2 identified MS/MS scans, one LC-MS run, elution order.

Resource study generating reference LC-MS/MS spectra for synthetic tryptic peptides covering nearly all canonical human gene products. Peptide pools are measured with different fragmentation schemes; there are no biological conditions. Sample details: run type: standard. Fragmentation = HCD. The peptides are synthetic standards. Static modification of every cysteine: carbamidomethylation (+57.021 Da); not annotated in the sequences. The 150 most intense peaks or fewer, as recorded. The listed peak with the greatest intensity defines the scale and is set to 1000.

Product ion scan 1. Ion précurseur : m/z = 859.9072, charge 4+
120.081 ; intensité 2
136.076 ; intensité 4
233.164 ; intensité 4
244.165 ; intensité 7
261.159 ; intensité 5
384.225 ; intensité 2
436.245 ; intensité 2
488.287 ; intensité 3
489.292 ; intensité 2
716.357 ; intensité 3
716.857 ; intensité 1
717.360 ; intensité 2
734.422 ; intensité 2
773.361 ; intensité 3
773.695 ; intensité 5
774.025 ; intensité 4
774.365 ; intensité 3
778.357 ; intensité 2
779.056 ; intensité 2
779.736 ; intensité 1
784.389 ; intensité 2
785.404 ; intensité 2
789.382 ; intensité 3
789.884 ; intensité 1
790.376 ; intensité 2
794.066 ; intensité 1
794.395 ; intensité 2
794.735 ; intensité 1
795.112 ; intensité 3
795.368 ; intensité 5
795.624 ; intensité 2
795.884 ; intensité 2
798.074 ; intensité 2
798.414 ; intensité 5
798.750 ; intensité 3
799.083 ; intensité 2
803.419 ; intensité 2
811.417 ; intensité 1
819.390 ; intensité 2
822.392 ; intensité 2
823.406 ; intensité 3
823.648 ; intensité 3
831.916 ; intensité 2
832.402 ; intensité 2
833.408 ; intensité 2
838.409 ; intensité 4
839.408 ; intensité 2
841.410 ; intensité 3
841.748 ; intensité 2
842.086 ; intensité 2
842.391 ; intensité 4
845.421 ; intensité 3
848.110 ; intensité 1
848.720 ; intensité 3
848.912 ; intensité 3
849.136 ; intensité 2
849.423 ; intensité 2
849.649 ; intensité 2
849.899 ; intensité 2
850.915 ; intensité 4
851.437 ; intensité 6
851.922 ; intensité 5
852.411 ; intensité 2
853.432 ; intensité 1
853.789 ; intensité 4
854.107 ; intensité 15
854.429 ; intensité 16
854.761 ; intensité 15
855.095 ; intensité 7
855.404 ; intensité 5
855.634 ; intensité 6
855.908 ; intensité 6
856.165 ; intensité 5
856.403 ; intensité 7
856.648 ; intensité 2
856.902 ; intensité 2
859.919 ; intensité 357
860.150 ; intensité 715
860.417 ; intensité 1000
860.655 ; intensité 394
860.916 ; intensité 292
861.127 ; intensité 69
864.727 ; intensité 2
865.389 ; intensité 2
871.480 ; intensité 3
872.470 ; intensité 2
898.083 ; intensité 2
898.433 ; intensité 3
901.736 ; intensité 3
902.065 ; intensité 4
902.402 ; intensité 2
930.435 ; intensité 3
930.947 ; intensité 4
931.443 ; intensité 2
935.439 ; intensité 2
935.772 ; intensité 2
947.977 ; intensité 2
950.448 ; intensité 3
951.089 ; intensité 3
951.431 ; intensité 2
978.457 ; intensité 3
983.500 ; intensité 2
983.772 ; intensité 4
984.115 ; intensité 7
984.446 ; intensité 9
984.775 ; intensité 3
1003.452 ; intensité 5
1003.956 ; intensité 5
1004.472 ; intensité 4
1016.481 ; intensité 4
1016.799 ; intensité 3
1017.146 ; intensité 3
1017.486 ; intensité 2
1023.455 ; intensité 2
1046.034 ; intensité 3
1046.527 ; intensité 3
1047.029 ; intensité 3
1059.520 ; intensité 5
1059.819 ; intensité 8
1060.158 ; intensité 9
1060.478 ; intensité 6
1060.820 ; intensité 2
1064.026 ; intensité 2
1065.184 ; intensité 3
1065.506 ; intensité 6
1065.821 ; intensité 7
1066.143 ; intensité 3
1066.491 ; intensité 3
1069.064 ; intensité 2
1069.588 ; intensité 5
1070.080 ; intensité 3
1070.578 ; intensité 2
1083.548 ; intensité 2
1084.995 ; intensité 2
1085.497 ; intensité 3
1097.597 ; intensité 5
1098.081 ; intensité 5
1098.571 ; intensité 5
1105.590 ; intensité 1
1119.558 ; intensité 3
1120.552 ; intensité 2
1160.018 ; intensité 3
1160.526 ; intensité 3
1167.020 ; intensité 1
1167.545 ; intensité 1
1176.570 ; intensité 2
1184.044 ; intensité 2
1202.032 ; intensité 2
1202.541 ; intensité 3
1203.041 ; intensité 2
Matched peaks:
244.17,y2+ +PK
488.29,y4+ +PF
734.42,y6+ +FV
871.48,y7+ +H
436.25,y7++
1105.59,y9+ +AY
716.36,y11++ +YY
930.44,y15++
773.36,y19+++
864.73,y21+++ +HH
935.44,y23+++ +IV
1016.48,y25+++ +DQ
261.16,b2+ +FL
1119.56,b9+
789.38,b13++
1003.45,b17++
1085.00,b18++ +Y
1202.03,b20++ +YA
901.74,b22+++ +YH
983.77,b24+++ +FV
233.16,a2+
855.40,p-H2O++++
120.08,immonium F
136.08,immonium Y
489.29,y4+ iso1
716.86,y11++ iso1
717.36,y11++ iso2
773.70,y19+++ iso1
774.03,y19+++ iso2
774.37,y19+++ iso3
789.88,b13++ iso1
902.07,b22+++ iso1
902.40,b22+++ iso2
935.77,y23+++ iso1
984.12,b24+++ iso1
984.45,b24+++ iso2
984.78,b24+++ iso3
1003.96,b17++ iso1
1085.50,b18++ iso1
1120.55,b9+ iso1
1202.54,b20++ iso1
1203.04,b20++ iso2
Plausible peptides:
* FLEDQIVHHPETMPSEDYYAYHFVPFPK: firm, 99%
Error: +2.5 ppm
Share of listed intensity explained: 4%
Stretches of unproven order: F1-L2, D4-Q5, I6-V7, P10-M13, P14-D17, F23-V24, P25-F26, P27-K28

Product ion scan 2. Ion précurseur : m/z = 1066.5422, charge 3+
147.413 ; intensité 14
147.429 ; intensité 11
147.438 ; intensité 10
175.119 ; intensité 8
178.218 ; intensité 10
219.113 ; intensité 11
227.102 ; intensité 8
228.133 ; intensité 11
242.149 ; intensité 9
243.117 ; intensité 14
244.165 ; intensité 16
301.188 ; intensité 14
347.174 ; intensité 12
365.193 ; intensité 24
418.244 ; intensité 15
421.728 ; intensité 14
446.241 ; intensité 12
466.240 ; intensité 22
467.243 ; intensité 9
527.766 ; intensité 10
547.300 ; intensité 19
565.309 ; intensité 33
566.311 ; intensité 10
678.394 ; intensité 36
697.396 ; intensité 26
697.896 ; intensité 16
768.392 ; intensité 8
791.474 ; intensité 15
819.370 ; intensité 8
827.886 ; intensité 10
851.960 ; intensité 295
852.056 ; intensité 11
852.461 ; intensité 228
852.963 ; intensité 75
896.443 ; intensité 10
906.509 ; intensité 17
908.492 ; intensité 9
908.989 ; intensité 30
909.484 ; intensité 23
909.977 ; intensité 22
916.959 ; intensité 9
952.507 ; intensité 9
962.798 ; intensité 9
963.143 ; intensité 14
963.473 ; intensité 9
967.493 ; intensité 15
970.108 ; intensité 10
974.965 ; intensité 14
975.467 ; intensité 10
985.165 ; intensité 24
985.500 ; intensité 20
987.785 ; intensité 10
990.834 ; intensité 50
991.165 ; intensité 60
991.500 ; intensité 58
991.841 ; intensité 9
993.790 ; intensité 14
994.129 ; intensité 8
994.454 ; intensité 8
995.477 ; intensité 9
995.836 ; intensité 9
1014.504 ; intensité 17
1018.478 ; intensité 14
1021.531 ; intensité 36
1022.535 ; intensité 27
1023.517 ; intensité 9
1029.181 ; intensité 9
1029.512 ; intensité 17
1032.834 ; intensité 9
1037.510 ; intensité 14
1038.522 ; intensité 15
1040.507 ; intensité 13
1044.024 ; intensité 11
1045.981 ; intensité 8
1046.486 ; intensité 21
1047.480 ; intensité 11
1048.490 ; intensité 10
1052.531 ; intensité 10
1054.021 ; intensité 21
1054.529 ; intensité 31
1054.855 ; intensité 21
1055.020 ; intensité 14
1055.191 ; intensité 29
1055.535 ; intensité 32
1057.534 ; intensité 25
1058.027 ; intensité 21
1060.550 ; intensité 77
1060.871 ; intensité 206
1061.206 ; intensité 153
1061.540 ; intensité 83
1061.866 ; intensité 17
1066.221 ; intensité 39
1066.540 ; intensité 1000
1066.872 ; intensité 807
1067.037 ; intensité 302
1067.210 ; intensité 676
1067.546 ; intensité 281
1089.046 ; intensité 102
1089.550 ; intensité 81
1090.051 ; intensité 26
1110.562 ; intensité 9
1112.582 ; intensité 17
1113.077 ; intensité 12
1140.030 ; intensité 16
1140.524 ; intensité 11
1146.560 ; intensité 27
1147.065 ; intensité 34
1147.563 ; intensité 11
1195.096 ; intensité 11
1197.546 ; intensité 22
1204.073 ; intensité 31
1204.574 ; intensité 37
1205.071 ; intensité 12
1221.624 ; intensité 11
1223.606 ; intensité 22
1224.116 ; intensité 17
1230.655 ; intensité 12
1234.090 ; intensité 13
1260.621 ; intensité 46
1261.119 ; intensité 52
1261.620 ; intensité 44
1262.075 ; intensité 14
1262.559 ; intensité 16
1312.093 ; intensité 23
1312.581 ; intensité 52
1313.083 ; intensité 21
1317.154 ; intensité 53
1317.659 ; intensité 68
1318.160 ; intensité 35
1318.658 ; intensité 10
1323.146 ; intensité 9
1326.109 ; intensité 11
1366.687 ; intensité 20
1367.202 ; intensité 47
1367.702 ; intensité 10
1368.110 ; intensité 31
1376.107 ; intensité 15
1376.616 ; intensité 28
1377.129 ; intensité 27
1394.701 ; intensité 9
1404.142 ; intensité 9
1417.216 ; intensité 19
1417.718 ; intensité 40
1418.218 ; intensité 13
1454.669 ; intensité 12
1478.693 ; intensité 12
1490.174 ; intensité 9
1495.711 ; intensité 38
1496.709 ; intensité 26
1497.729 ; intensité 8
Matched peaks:
175.12,y1+ +R
421.73,y7++
1054.53,y9+ +PD
527.77,y9++
697.40,y12++ +LLI
851.96,y15++ +PPD
1040.51,y18++ +FDD
1089.05,y19++ +P
1146.56,y20++ +D
1204.07,y21++ +D
1260.62,y22++ +L
1317.15,y23++ +I
1366.69,y24++ +V
1417.22,y25++ +T
990.83,y26+++ +H
228.13,b2+ +IN
365.19,b3+ +H
466.24,b4+ +T
565.31,b5+ +V
678.39,b6+ +I
791.47,b7+ +L
906.51,b8+ +D
1021.53,b9+ +D
1495.71,b13+
243.12,y4-NH3++
1037.51,y9-NH3+
547.30,b5-H2O+
1478.69,b13-NH3+
1060.55,p-H2O+++
1060.87,p-NH3+++
1066.54,p+++
227.10,internal PE
467.24,b4+ iso1
566.31,b5+ iso1
697.90,y12++ iso1
852.46,y15++ iso1
852.96,y15++ iso2
991.17,y26+++ iso1
991.50,y26+++ iso2
991.84,y26+++ iso3
1022.54,b9+ iso1
1038.52,y9-NH3+ iso1
1061.21,p-NH3+++ iso1
1061.54,p-NH3+++ iso2
1061.87,p-NH3+++ iso3
1066.87,p+++ iso1
1067.21,p+++ iso2
1067.55,p+++ iso3
1089.55,y19++ iso1
1090.05,y19++ iso2
1147.07,y20++ iso1
1147.56,y20++ iso2
1204.57,y21++ iso1
1205.07,y21++ iso2
1261.12,y22++ iso1
1261.62,y22++ iso2
1317.66,y23++ iso1
1318.16,y23++ iso2
1318.66,y23++ iso3
1417.72,y25++ iso1
1418.22,y25++ iso2
1496.71,b13+ iso1
Plausible peptides:
* INHTVILDDPFDDPPDLLIPDRSPEPTR: firm, 99%
Error: +0.2 ppm
Share of listed intensity explained: 76%
Stretches of unproven order: I1-N2, F11-D13, P14-D16, P20-D21, R22-T27